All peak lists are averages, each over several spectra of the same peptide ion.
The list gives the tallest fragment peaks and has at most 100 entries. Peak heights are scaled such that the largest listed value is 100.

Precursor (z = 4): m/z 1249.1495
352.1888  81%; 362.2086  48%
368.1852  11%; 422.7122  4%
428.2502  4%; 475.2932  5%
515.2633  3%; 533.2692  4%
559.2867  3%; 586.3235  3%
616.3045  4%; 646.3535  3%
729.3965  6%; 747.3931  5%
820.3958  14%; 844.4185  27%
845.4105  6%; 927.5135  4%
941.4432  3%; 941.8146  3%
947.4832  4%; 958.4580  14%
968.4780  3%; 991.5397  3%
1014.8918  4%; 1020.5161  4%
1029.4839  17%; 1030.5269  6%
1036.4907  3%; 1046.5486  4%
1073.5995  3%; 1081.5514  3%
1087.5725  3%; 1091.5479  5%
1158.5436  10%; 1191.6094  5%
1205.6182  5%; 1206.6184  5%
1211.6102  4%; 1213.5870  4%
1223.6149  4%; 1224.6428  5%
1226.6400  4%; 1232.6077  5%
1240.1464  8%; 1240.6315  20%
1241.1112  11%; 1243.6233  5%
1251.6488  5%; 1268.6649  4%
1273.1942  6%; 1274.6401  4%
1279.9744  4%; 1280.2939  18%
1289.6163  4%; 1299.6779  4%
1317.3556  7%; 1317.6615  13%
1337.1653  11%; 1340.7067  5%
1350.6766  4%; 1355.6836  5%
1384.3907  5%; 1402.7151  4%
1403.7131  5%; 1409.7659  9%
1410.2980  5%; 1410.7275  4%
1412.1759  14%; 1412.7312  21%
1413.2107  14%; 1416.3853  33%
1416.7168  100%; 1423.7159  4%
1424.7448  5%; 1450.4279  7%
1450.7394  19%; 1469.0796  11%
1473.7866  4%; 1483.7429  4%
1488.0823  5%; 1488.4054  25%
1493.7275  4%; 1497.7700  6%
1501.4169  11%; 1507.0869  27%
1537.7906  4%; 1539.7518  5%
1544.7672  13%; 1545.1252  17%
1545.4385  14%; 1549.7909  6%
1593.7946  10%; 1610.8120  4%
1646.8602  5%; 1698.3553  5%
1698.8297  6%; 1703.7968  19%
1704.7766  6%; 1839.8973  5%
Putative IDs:
#1 TIFIGGGTPSLLSGPAMQTLLDGVRARLPLAADAEITMEANPGTVEADR | 0.90
Modifications: none
Theoretical neutral mass: 4992.5689 Da
Explained intensity: 49%
Bonds covered: 17 of 48
Protein: Heme chaperone HemW (hemW, P52062)
Location: 61-109
Residues whose order the peaks leave open: T1-I2, P9-L11, L12-D22, G23-D33, A34-T37, G43-T44, V45-E46, A47-R49
Assigned peaks: 362.2086 -> b3, 422.7122 -> y8^2, 475.2932 -> b4, 515.2633 -> y10^2, 646.3535 -> b7, 729.3965 -> b8-H2O, 747.3931 -> b8, 844.4185 -> y8, 845.4105 -> y8 iso1, 941.4432 -> y9-NH3, 941.8146 -> y27^3, 958.4580 -> y9, 1029.4839 -> y10, 1158.5436 -> y11, 1211.6102 -> y23-H2O^2, 1226.6400 -> b13-H2O, 1268.6649 -> b26-H2O^2, 1289.6163 -> y12, 1317.3556 -> y38^3, 1403.7131 -> b28-NH3^2, 1412.1759 -> y27^2, 1416.3853 -> b42^3, 1416.7168 -> b42^3 iso1, 1469.0796 -> b44^3, 1488.0823 -> y44^3, 1488.4054 -> y44^3 iso1, 1507.0869 -> y45^3, 1544.7672 -> y46^3, 1545.1252 -> b46^3, 1545.4385 -> b46^3 iso1, 1593.7946 -> y47^3, 1703.7968 -> y16, 1704.7766 -> y16 iso1

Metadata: Organism(s): Escherichia coli. The fragmentation method was HCD.